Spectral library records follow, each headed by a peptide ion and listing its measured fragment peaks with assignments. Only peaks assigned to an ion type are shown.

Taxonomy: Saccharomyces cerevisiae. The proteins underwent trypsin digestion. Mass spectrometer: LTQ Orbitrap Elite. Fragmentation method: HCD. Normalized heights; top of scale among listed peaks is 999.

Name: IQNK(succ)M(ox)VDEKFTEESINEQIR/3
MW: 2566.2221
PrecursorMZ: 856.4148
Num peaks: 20
242.149 571 b2
601.793 144 b9(2+)
659.351 215 y5
725.855 257 b11(2+)
747.385 213 y12(2+)
772.446 160 y6
818.731 278 y19(3+)
830.413 214 b6
850.426 226 precursor-H2O(3+)
850.750 380 precursor-NH3(3+)
859.475 460 y7
869.424 157 y14(2+)
898.429 163 b14(2+)
918.957 278 y15(2+)
988.522 417 y8
992.490 391 y16(2+)
1106.552 256 y17(2+)
1117.565 371 y9
1163.550 999 y18(2+)
1218.614 480 y10
ID confidence: almost certain, 99%